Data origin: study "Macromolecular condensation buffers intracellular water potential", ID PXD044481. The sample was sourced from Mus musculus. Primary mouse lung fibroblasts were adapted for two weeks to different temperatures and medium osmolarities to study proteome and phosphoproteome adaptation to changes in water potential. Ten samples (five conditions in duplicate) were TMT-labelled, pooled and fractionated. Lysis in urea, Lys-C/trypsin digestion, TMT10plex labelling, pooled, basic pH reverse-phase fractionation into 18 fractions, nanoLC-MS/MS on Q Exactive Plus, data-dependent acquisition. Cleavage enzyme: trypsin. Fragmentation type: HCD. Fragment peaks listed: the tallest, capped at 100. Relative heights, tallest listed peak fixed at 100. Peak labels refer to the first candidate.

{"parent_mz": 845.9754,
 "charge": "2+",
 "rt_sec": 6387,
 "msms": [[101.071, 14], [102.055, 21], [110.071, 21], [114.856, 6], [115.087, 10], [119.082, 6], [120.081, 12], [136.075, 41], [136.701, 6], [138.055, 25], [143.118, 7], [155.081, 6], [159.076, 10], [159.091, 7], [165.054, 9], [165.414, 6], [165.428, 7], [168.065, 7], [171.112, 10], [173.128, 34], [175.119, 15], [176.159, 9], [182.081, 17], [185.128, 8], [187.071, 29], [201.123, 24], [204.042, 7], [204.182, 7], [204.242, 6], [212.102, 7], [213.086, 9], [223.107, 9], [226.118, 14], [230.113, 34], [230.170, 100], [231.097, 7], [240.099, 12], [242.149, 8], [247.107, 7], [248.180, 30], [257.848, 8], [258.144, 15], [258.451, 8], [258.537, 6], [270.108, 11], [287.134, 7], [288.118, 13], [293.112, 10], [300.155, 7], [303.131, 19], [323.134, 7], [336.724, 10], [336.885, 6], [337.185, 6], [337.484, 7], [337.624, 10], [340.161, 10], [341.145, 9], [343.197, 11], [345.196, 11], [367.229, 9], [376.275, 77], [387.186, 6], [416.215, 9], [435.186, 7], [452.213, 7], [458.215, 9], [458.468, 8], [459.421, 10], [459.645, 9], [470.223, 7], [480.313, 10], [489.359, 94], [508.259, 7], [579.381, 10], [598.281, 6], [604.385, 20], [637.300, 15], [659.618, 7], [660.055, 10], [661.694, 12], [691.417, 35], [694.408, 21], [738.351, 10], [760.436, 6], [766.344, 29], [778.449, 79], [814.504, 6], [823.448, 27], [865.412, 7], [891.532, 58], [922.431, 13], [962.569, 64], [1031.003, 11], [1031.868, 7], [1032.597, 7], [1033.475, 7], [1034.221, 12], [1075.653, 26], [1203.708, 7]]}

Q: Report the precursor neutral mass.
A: Subtract 1.00728 from the m/z and multiply the result by 2: 1689.936 Da.

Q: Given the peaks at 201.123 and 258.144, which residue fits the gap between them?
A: Measured gap 57.021 versus residue mass 57.021: a match to glycine (G).

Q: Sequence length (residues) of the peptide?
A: Its length is 14 residues.

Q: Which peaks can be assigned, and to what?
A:
whole tag 230.170
y2 489.359
y5 778.449
y1 376.275
y7 962.569
y6 891.532
y4 691.417
a2 173.128
y8 1075.653
b2 201.123
imm E 102.055
y3 604.385
b3 258.144
imm Q 101.071
int. GET 288.118
int. TQL 343.197
int. GET-H2O 270.108
y9 1203.708
b5-H2O 470.223
int. LGE 300.155
y5-H2O 760.436
b4 387.186
b6-H2O 598.281

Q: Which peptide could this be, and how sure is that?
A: SLGETQLALSSDLK[TMT6plex]
Match probability: 0.99

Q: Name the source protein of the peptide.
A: Cytoskeleton-associated protein 4 (Ckap4, Q8BMK4), residues 450 to 463.

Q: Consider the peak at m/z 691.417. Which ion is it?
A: For m/z 691.417, the assignment is y4: the last 4 residues (SDLK), charge 1+.

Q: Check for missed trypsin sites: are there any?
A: None were missed.

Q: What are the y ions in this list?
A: y1, y2, y3, y4, y5, y6, y7, y8 and y9.